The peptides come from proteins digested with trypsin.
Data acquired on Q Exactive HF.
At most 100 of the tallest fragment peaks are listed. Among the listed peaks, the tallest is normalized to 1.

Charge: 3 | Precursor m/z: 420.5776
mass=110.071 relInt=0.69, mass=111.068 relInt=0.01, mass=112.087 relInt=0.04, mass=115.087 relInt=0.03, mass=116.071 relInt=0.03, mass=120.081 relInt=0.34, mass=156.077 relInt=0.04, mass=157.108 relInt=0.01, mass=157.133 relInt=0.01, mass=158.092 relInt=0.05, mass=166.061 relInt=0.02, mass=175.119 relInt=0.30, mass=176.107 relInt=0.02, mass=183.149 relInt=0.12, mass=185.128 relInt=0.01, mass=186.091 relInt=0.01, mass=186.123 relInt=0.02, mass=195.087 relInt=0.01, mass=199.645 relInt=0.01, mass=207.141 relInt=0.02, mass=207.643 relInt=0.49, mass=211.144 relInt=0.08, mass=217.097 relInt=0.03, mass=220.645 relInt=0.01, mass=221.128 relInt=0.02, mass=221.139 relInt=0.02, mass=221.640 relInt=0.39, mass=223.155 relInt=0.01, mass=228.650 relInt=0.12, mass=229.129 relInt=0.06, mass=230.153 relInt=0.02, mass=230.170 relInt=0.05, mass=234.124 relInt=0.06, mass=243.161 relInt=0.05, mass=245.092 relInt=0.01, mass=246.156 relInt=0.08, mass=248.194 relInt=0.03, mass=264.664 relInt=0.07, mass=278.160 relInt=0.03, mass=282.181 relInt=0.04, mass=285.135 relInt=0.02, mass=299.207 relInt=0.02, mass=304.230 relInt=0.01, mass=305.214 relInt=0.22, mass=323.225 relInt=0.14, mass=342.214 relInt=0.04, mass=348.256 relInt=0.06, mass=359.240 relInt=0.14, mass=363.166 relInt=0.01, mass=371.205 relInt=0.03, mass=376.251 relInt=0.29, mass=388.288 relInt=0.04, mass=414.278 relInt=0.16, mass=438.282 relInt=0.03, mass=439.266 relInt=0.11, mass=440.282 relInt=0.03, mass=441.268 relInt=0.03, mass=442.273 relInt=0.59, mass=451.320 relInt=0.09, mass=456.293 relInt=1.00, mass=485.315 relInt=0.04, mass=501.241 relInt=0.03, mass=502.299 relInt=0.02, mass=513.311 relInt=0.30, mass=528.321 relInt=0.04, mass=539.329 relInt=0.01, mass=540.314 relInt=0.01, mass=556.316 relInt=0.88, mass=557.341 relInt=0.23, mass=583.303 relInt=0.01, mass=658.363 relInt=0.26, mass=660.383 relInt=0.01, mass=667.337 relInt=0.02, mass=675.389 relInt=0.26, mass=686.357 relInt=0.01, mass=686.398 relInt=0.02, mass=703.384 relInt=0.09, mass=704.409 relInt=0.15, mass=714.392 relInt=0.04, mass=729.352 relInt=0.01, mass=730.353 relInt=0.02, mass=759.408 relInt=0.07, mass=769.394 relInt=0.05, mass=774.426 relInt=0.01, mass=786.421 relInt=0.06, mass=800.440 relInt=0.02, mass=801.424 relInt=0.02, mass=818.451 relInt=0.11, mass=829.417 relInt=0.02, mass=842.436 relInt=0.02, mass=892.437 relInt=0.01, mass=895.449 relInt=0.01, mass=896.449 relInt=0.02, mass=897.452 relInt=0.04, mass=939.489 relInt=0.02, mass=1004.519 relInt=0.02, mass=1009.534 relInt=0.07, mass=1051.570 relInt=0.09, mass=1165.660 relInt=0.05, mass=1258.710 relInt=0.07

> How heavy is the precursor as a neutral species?
The m/z less the proton mass (1.00728), all multiplied by 3, is 1258.711 Da.

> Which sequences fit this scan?
[TMTpro]-HNFTPLAR (0.99)

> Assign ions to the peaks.
175.119 y1, 246.156 y2, 359.240 y3, 456.293 y4, 228.650 y4++, 557.341 y5, 704.409 y6, 818.451 y7, 442.273 b1, 221.640 b1++, 556.316 b2, 703.384 b3, 157.108 y1-H2O, 158.092 y1-NH3, 229.129 y2-NH3, 342.214 y3-NH3, 438.282 y4-H2O, 439.266 y4-NH3, 539.329 y5-H2O, 540.314 y5-NH3, 686.398 y6-H2O, 800.440 y7-H2O, 801.424 y7-NH3, 686.357 b3-NH3, 786.421 b4-H2O, 414.278 a1, 528.321 a2, 675.389 a3, 157.133 int(LA-CO), 183.149 int(PL-CO), 185.128 int(LA), 211.144 int(PL), 282.181 int(PLA), 363.166 int(NFT), 110.071 immonium H, 112.087 immonium R-NH3, 120.081 immonium F, 305.214 intact tag

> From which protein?
3-ketoacyl-CoA thiolase, mitochondrial (Acaa2, P13437), residues 271 to 278.

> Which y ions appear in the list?
y1, y2, y3, y4, y5, y6 and y7.

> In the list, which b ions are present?
b1, b2 and b3.